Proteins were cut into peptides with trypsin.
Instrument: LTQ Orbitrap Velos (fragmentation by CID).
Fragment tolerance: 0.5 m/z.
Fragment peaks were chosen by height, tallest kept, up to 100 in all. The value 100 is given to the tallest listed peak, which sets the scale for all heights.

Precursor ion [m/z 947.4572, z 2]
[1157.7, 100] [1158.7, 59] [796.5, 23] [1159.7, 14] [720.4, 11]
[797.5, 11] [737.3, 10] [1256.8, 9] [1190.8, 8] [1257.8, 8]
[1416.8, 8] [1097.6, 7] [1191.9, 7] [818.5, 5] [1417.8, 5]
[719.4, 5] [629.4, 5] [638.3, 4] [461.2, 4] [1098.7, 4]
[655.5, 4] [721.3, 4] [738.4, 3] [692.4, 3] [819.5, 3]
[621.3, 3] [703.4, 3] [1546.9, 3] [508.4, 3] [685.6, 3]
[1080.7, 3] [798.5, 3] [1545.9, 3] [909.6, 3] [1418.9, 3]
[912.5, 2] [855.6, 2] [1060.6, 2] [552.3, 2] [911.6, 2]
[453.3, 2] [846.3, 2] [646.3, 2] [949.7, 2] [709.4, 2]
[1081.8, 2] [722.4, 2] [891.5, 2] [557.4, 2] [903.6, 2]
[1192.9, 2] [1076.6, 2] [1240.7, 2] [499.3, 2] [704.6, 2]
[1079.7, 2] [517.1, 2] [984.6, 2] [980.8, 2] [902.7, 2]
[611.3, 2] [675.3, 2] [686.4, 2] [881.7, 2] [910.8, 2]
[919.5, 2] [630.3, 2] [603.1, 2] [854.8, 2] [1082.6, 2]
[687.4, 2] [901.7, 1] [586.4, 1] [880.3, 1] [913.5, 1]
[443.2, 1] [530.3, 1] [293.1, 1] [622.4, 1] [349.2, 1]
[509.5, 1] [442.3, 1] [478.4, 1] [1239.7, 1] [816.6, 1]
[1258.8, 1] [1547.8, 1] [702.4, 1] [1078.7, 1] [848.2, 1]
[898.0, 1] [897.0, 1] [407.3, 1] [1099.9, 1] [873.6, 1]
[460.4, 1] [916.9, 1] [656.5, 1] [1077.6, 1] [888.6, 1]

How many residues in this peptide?
Length: 15 residues.

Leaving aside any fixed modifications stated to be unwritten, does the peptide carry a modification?
Yes, the peptide carries carbamidomethylation on C5.

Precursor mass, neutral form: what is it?
M = (m/z − 1.00728) × 2 = 1892.900 Da.

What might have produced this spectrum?
ANYEC(cam)VPELYFTFIK (confidence 0.99)

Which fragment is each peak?
y9 1157.7; y9 13C 1158.7; b6-NH3 720.4; b6 737.3; y10 1256.8; y10 13C 1257.8; y11 1416.8; y6 818.5; y11 13C 1417.8; b6-H2O 719.4; b5 638.3; b4-NH3 461.2; y5 655.5; b6-NH3 13C 721.3; b6 13C 738.4; y6 13C 819.5; b5-NH3 621.3; y12 13C 1546.9; y4 508.4; y12 1545.9; y8 1060.6; b5-NH3 13C 622.4; y4 13C 509.5; y5 13C 656.5

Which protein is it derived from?
Recyclin-1 (RCY1, P39531), residues 312 to 326.